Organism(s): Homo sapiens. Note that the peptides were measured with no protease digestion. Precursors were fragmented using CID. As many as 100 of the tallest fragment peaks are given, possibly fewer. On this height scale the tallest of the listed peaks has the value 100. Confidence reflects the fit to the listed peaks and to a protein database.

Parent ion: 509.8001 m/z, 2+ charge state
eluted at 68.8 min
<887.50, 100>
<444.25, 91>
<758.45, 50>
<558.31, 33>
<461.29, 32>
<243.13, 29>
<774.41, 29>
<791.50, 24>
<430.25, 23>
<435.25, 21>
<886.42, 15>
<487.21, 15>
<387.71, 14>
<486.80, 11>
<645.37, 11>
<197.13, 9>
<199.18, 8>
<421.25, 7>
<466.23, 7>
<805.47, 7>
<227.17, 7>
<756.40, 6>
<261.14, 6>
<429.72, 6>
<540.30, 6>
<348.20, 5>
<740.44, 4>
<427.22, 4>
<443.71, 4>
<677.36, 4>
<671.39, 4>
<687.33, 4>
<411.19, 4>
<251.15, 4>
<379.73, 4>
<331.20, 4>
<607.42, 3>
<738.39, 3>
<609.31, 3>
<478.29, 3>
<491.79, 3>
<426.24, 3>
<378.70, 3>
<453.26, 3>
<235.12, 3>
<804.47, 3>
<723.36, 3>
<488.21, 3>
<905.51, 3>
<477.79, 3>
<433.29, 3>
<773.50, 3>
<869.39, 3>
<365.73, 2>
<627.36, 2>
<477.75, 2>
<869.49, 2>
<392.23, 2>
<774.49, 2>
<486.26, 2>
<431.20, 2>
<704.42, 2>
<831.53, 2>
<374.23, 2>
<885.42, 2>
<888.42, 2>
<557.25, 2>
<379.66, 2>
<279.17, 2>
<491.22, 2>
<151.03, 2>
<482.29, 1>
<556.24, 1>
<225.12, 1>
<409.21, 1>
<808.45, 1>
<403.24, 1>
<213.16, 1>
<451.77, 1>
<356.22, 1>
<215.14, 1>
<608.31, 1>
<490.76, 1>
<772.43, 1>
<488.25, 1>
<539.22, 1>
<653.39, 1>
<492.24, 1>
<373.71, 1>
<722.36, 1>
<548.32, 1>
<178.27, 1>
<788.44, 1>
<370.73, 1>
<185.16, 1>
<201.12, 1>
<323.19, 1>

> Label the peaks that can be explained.
261.14: y2 +EI, 374.23: y3 +L, 558.31: y5 +PS, 671.39: y6 +L, 808.45: y7 +H, 905.51: y8 +P, 453.26: y8++, 348.20: b3 +LPH, 461.29: b4 +L, 645.37: b6 +PS, 323.19: b6++, 758.45: b7 +L, 379.73: b7++, 887.50: b8 +E, 444.25: b8++, 243.13: y2-H2O, 356.22: y3-H2O, 540.30: y5-H2O, 653.39: y6-H2O, 627.36: b6-H2O, 740.44: b7-H2O, 370.73: b7-H2O++, 869.49: b8-H2O, 435.25: b8-H2O++, 433.29: a4, 201.12: internal-SL, 235.12: internal-PH, 251.15: internal-HL, 427.22: internal-PSLE

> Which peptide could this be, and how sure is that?
LPHLPSLEI (99%)
Probable second peptide in the scan: LAYIM(+15.99)NYI/2 at m/z 508.76, with 409.21: y3, 556.24: y4, 608.31: b5, 722.36: b6, 885.42: b7